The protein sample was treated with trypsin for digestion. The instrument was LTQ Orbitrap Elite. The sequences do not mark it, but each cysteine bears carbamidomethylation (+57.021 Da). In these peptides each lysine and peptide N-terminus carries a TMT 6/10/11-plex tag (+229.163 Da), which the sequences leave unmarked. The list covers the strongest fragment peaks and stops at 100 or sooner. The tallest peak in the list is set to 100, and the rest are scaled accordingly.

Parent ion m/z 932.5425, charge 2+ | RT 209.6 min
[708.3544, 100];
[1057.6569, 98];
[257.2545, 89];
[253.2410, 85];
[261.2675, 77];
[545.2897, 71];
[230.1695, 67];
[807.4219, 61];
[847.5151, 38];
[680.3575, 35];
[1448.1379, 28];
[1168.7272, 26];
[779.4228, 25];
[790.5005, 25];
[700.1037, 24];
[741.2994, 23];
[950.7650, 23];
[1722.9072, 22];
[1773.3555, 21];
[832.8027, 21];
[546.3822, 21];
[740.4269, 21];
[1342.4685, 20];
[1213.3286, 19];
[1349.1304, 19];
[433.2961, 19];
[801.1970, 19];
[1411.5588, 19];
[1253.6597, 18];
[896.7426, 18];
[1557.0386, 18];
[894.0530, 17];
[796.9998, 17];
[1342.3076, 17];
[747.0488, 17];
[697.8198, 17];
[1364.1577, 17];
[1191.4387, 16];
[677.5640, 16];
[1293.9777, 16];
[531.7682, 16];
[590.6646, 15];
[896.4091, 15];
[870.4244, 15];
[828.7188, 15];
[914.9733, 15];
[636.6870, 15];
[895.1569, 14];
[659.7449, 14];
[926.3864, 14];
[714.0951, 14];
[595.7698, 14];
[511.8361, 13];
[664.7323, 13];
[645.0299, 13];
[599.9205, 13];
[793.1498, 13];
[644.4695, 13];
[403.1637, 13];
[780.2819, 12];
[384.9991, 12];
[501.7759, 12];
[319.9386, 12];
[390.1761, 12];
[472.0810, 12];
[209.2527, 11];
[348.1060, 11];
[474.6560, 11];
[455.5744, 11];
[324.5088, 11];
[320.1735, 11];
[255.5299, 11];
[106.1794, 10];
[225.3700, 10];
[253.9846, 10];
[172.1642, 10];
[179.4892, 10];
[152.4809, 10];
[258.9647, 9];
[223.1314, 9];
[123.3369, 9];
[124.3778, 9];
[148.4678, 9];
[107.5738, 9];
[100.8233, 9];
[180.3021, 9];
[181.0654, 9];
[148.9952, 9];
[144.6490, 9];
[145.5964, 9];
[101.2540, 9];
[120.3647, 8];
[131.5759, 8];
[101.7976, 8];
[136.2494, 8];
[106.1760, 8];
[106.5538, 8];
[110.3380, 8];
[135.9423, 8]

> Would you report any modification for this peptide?
No modifications to list.

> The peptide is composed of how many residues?
Length: 12 residues.

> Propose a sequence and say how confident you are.
1) WEYVPLGPFLGK [99%]

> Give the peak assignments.
m/z 708.3544: b3
m/z 1057.6569: y8
m/z 545.2897: b2
m/z 230.1695: whole tag
m/z 807.4219: b4
m/z 847.5151: y6
m/z 680.3575: a3
m/z 779.4228: a4
m/z 790.5005: y5
m/z 546.3822: y3
m/z 433.2961: y2

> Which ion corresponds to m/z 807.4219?
m/z 807.4219 is labelled b4, which refers to the first 4 residues (WEYV), charge 1+.

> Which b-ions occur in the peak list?
b2, b3 and b4.

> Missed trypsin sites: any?
Count: 0.

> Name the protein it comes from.
Fumarylacetoacetase (MGAL_10B012253, A0A8B6HBA9), residues 243 to 254.